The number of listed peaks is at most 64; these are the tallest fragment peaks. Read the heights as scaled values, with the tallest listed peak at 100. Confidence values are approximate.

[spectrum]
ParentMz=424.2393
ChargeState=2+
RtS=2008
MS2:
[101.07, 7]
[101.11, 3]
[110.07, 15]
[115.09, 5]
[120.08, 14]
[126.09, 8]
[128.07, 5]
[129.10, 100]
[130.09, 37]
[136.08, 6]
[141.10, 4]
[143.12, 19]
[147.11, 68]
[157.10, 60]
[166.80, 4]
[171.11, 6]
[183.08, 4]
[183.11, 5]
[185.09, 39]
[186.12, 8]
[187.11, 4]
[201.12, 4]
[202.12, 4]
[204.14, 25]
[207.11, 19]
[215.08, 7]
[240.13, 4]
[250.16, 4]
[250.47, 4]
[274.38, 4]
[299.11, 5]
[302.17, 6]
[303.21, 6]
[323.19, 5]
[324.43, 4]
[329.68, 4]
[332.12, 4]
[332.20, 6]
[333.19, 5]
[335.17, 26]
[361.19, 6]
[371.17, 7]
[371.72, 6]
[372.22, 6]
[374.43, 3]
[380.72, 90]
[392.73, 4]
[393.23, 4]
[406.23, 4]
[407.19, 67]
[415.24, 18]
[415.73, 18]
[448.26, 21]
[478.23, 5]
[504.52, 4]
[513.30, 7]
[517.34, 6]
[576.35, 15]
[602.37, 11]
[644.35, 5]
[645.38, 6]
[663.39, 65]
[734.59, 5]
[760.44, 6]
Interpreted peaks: {"y1-H2O": 129.10, "y7^2": 380.72, "y1": 147.11, "y6": 663.39, "a2": 157.10, "b2": 185.09, "y1-NH3": 130.09, "y3": 335.17, "y2": 204.14, "y4": 448.26, "precursor-H2O^2 13C": 415.73, "precursor-H2O^2": 415.24, "y5": 576.35, "y2-H2O": 186.12, "b5": 513.30, "y6-H2O": 645.38, "y7": 760.44, "y7-H2O^2": 371.72, "y6^2": 332.20, "y6-H2O^2": 323.19, "b6": 644.35, "y2-NH3": 187.11, "imm. K": 101.11}
Best hit: SPSKIMGK 99%
Elemental formula: C36H66N10O11S
Calculated monoisotopic mass: 846.4633 Da
Error: +0.9 ppm
Share of listed intensity explained: 67%
From protein: Microsomal triglyceride transfer protein large subunit (MTTP, P55157)
Position in protein: 106-113
Order not fixed by the main ion series: none

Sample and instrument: The sample was obtained from Homo sapiens. Recorded for this sample: method: Q Exactive, LC-MS/MS. Enzyme used for proteolysis: trypsin. Method used for fragmentation: HCD.